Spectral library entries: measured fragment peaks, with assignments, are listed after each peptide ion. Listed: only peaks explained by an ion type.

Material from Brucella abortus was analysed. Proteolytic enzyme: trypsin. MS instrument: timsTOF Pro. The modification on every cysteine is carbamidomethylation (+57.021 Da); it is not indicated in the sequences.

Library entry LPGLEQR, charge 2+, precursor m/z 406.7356
• m/z=602.327, I=999 "y5"
• m/z=699.377, I=553 "y6"
• m/z=545.303, I=180 "y4"
• m/z=584.304, I=133 "y5-18"
• m/z=432.227, I=60 "y3"
• m/z=268.170, I=19 "b3"
• m/z=682.341, I=18 "y6-17"
• m/z=397.211, I=17 "internal PGLE"
• m/z=303.178, I=16 "y2"
• m/z=371.192, I=15 "internal LEQ"
• m/z=414.214, I=12 "y3-18"
• m/z=525.270, I=11 "internal PGLEQ"
Confidence: very strong

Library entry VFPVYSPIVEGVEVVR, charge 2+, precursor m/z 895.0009
• m/z=1542.852, I=999 "y14"
• m/z=1096.636, I=496 "y10"
• m/z=447.222, I=228 "internal PVYS"
• m/z=886.508, I=212 "y8"
• m/z=658.386, I=195 "y6"
• m/z=1346.736, I=187 "y12"
• m/z=693.356, I=125 "b6"
• m/z=606.328, I=122 "b5"
• m/z=762.931, I=121 "y14-18^2+"
• m/z=1183.675, I=101 "y11"
• m/z=247.141, I=92 "b2"
• m/z=360.192, I=90 "internal PVY"
• m/z=845.461, I=84 "y15^2+"
• m/z=443.268, I=82 "b4"
• m/z=245.128, I=60 "internal FP"
• m/z=787.430, I=54 "y7"
• m/z=601.369, I=53 "y5"
• m/z=316.202, I=41 "a3"
• m/z=592.336, I=36 "y11^2+"
• m/z=344.203, I=35 "b3"
• m/z=675.348, I=34 "b6-18"
• m/z=502.300, I=31 "y4"
• m/z=665.368, I=29 "y12-17^2+"
• m/z=999.591, I=26 "y9"
• m/z=548.821, I=25 "y10^2+"
• m/z=439.256, I=17 "internal PIVE"
Confidence: very strong

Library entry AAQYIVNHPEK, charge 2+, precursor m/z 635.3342
• m/z=836.466, I=999 "y7"
• m/z=1109.563, I=977 "y9-18"
• m/z=723.378, I=798 "y6"
• m/z=373.209, I=640 "y3"
• m/z=999.529, I=562 "y8"
• m/z=1127.588, I=338 "y9"
• m/z=434.203, I=335 "b4"
• m/z=271.139, I=220 "b3"
• m/z=624.314, I=210 "y5"
• m/z=1198.631, I=208 "y10"
• m/z=1110.547, I=145 "y9-17"
• m/z=492.260, I=139 "y4-18"
• m/z=646.350, I=131 "b6"
• m/z=362.193, I=125 "y6^2+"
• m/z=547.289, I=102 "b5"
• m/z=626.817, I=102 "precursor-17^2+"
• m/z=254.117, I=86 "b3-17"
• m/z=243.147, I=78 "a3"
• m/z=500.261, I=67 "y8^2+"
• m/z=258.147, I=63 "y2-18"
• m/z=353.189, I=62 "y6-18^2+"
• m/z=351.180, I=57 "internal VNH"
• m/z=607.282, I=55 "y5-17"
• m/z=706.354, I=52 "y6-17"
• m/z=1123.551, I=46 "b10"
Confidence: very strong

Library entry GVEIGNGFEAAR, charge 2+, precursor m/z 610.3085
• m/z=821.388, I=999 "y8"
• m/z=934.476, I=377 "y9"
• m/z=650.335, I=209 "y6"
• m/z=764.360, I=190 "y7"
• m/z=601.800, I=185 "precursor-17^2+"
• m/z=1063.513, I=180 "y10"
• m/z=286.136, I=137 "b3"
• m/z=593.300, I=79 "y5"
• m/z=1045.491, I=31 "b11"
Confidence: very strong